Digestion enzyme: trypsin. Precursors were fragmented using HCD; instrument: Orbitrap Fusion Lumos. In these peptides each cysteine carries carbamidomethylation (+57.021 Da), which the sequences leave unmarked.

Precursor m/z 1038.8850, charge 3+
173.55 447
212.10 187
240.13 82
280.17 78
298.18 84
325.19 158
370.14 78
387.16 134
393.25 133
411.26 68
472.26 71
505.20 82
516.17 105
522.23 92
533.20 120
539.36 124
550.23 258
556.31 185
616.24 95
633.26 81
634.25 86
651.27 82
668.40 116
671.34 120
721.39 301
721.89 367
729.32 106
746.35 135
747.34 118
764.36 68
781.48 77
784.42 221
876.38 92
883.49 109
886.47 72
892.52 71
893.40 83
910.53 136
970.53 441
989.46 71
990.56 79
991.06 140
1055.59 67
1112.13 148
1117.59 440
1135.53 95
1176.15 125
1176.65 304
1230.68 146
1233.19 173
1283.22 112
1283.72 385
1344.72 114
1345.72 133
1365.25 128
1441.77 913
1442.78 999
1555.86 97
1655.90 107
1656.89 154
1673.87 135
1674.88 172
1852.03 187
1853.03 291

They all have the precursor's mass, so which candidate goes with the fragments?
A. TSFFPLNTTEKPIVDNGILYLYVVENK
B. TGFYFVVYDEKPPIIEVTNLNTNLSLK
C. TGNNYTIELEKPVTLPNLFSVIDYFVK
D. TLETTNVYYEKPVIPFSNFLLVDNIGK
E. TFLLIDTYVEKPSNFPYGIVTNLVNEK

Option C, TGNNYTIELEKPVTLPNLFSVIDYFVK. How many b and y ions match? 0 for A, 2 for B, 23 for C, 0 for D and 0 for E.

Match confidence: 0.99
Identified fragments:
212.10	int(PN)
280.17	int(PVT-H2O)
298.18	int(PVT)
325.19	int(LPN)
370.14	b4-NH3
387.16	b4
393.25	y3
411.26	int(PVTL)
472.26	int(PNLF)
522.23	a5
533.20	b5-NH3
550.23	b5
556.31	y4
633.26	b6-H2O
634.25	b6-NH3
651.27	b6
671.34	y5
721.39	y12++
721.89	y12++ isotope
746.35	b7-H2O
747.34	b7-NH3
764.36	b7
784.42	y6
876.38	b8-NH3
883.49	y7
893.40	b8
970.53	y8
989.46	b9-NH3
990.56	y17++
991.06	y17++ isotope
1117.59	y9
1135.53	b10
1176.15	y20++
1176.65	y20++ isotope
1230.68	y10
1283.22	y22++
1344.72	y11
1345.72	y11 isotope
1441.77	y12
1442.78	y12 isotope
1655.90	y14
1656.89	y14 isotope
1673.87	b15
1674.88	b15 isotope
1852.03	y16
1853.03	y16 isotope